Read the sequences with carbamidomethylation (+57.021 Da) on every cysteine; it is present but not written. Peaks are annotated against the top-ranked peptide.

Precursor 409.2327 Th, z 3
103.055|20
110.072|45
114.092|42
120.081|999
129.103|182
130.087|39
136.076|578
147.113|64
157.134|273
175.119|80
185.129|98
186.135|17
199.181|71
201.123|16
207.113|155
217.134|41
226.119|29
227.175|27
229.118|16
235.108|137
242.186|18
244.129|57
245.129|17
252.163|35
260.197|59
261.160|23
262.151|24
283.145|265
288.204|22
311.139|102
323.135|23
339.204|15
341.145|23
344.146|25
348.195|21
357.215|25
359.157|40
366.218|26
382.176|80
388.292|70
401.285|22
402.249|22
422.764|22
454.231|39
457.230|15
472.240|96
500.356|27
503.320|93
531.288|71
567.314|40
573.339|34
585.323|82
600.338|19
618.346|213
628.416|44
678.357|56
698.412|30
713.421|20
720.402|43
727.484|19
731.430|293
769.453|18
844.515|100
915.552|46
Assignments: 147.113 is y1, 260.197 is y2, 388.292 is y3, 503.320 is y4, 252.163 is y4++, 618.346 is y5, 731.430 is y6, 366.218 is y6++, 844.515 is y7, 422.764 is y7++, 915.552 is y8, 311.139 is b2, 382.176 is b3, 129.103 is y1-H2O, 130.087 is y1-NH3, 242.186 is y2-H2O, 186.135 is y3-NH3++, 600.338 is y5-H2O, 713.421 is y6-H2O, 357.215 is y6-H2O++, 531.288 is b9-H2O++, 283.145 is a2, 157.134 is internal AL-CO, 185.129 is internal AL, 199.181 is internal LL-CO, 201.123 is internal LD-CO, 207.113 is internal YA-CO, 227.175 is internal LL, 229.118 is internal LD, 235.108 is internal YA, 244.129 is internal DK, 344.146 is internal LDD, 359.157 is internal DDK, 457.230 is internal LLDD, 472.240 is internal LDDK, 120.081 is F immonium, 136.076 is Y immonium
Peptide: FYALLDDKLK
Match confidence: very high
Precursor mass error: +0.7 ppm; Matched intensity: 83%; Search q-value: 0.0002; Species: Vibrio cholerae
Probably co-isolated: FFDHINHVQVILR (4+), giving 175.119 is y1, 288.204 is y2, 401.285 is y3, 500.356 is y4, 628.416 is y5, 727.484 is y6

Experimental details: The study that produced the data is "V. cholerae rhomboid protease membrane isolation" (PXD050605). Sample source (organism): Vibrio cholerae O1 biovar El Tor str. N16961. Sample details: strain: N16961; material: membrane fraction; fraction: gel band 10. Digestion enzyme: trypsin. MS instrument: Orbitrap Fusion Lumos.